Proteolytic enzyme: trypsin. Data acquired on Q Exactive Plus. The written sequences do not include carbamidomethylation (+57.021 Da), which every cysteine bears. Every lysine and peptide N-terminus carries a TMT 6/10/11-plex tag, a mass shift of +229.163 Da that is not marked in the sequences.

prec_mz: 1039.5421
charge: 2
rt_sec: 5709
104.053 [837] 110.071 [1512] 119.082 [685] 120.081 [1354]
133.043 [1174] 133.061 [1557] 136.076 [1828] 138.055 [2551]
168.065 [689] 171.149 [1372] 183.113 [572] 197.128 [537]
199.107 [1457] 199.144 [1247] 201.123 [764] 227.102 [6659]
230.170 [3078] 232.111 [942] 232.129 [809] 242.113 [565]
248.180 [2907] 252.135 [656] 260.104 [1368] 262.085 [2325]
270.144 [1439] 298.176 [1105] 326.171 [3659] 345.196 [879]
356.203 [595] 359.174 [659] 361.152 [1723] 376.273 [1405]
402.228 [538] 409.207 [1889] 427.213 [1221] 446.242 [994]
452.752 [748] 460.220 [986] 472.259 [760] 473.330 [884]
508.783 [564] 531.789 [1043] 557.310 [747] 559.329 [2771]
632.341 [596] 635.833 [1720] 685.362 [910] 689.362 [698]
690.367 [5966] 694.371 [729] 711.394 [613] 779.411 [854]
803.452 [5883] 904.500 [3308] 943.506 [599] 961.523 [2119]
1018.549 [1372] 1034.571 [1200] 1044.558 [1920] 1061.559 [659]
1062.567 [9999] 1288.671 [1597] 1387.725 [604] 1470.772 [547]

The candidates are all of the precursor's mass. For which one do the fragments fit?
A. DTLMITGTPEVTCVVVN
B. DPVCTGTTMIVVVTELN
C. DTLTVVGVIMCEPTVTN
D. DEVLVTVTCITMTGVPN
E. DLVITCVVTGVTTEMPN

(A)
Matching b and y ions: 12 for A, 2 for B, 4 for C, 2 for D and 3 for E.

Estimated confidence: very strong
Ions assigned:
104.053 immonium M
133.043 immonium C(cam)
133.061 y1
230.170 whole tag
232.129 y2
326.171 internal PEV
345.196 b1
359.174 internal CVV
361.152 internal VTC
446.242 b2
460.220 internal VTCV
559.329 b3
690.367 b4
803.452 b5
904.500 b6
943.506 b7-H2O
961.523 b7
1034.571 a8
1044.558 b8-H2O
1062.567 b8
1288.671 b10
1387.725 b11
1470.772 b12-H2O